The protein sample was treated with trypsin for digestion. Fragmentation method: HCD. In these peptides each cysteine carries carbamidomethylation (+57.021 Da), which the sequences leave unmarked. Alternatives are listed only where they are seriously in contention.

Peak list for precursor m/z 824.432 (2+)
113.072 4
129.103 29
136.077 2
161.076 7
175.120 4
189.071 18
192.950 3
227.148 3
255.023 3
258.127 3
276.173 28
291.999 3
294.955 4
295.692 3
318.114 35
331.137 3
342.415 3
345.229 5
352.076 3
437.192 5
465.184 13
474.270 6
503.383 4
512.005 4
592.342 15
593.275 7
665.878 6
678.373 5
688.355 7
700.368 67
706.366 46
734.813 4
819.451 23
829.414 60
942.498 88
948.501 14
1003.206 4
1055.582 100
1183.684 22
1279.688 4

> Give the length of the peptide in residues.
Its length is 14 residues.

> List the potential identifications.
GMEFKLIEPEEVAR (prob. 99%)

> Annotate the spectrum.
175.120 -> y1 | 345.229 -> y3 | 474.270 -> y4 | 700.368 -> y6 | 829.414 -> y7 | 942.498 -> y8 | 1055.582 -> y9 | 1183.684 -> y10 | 592.342 -> y10^2 | 665.878 -> y11^2 | 189.071 -> b2 | 318.114 -> b3 | 465.184 -> b4 | 593.275 -> b5 | 706.366 -> b6 | 819.451 -> b7 | 948.501 -> b8 | 688.355 -> b6-H2O | 161.076 -> a2 | 437.192 -> a4 | 678.373 -> a6 | 276.173 -> internal FK

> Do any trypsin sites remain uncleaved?
Total missed: 1 (after K5).

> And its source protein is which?
ETS translocation variant 4 (ETV4, P43268), residues 366 to 379; the same sequence is also encoded elsewhere (other genes: 2).

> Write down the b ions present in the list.
b2, b3, b4, b5, b6, b7 and b8.

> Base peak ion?
The ion y9 gives the peak at m/z 1055.582; it corresponds to the last 9 residues (LIEPEEVAR), charge 1+.